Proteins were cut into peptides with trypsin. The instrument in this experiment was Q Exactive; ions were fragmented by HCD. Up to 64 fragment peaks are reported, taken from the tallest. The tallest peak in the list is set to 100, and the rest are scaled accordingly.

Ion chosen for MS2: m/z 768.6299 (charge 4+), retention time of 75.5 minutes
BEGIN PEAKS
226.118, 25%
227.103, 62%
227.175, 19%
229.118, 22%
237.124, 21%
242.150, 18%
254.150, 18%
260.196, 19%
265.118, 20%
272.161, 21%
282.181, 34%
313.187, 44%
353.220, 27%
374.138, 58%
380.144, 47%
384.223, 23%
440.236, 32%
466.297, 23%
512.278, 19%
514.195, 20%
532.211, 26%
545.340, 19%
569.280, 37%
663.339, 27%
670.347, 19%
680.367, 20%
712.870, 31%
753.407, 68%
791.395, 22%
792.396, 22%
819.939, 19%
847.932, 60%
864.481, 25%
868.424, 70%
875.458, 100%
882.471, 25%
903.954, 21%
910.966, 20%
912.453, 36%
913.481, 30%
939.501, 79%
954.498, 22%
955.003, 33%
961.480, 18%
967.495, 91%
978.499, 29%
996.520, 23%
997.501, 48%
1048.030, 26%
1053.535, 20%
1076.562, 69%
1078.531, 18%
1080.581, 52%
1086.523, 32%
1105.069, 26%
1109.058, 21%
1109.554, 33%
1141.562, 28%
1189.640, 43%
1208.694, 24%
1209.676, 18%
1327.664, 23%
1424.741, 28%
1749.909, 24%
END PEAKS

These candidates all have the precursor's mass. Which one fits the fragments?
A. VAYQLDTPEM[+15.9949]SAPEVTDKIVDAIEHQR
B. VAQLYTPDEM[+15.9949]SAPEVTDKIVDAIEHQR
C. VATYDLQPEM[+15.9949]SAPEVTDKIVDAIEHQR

VATYDLQPEM[+15.9949]SAPEVTDKIVDAIEHQR, candidate C. The number of matched b and y ions is 14 for A, 13 for B and 16 for C.

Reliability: 99%
Fragment ions:
ion	m/z
b3-18	254.150
b3	272.161
internal-PEM[+15.9949]	374.138
internal-TYD	380.144
y3	440.236
internal-PEM[+15.9949]SA	532.211
y4	569.280
b6	663.339
y12^2	712.870
y6	753.407
b7	791.395
b7+i	792.396
y7	868.424
y15^2	875.458
y16^2	910.966
y17^2	954.498
y17^2+i	955.003
y8	967.495
y9	1080.581
y10	1208.694
y12	1424.741
y15	1749.909